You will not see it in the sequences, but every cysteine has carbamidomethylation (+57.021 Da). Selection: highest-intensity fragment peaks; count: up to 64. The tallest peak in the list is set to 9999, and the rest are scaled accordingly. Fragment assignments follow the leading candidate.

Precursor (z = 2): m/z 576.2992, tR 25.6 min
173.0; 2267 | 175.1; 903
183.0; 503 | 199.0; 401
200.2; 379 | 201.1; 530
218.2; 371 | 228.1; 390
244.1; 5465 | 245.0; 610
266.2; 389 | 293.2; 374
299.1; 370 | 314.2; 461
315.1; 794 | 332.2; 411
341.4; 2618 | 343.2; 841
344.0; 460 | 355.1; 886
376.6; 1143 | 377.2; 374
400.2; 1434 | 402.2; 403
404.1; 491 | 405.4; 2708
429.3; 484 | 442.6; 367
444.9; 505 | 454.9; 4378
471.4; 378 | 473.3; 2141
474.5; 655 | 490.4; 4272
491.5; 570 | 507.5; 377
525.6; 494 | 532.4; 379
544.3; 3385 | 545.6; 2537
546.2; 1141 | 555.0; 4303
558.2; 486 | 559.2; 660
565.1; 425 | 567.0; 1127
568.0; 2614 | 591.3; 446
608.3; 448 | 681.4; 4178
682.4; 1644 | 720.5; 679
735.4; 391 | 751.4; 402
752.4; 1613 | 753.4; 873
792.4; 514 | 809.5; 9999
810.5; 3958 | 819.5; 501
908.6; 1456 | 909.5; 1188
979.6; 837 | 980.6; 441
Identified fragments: 173.0 (b1); 175.1 (y1); 244.1 (b2); 315.1 (a3); 341.4 (y6^2); 343.2 (b3); 400.2 (b4); 402.2 (y3); 405.4 (y8^2); 454.9 (y9^2); 473.3 (y4); 474.5 (y4 13C); 490.4 (y10^2); 544.3 (y5); 608.3 (b6); 681.4 (y6); 682.4 (y6 13C); 735.4 (y7-NH3); 752.4 (y7); 753.4 (y7 13C); 792.4 (y8-NH3); 809.5 (y8); 810.5 (y8 13C); 908.6 (y9); 979.6 (y10); 980.6 (y10 13C)
Top hit: (+43.01)-EAVGAHAANIR
Confidence in the match: 0.90
Modifications: carbamylation on the N-terminus
Chemical formula: C47H78N18O16
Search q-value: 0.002
Order not fixed by the main ion series: N9-I10

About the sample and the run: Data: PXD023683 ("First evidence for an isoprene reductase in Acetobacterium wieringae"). Recorded for this sample: organism: enrichment culture (Acetobacterium wieringae and Comamonas sp.); material: cells; medium: H2/bicarbonate minimal medium; treatment: isoprene; time: 10 days. Protease: trypsin. Measured on Orbitrap Fusion Lumos (HCD). Expect fragment mass errors of up to 0.5 m/z.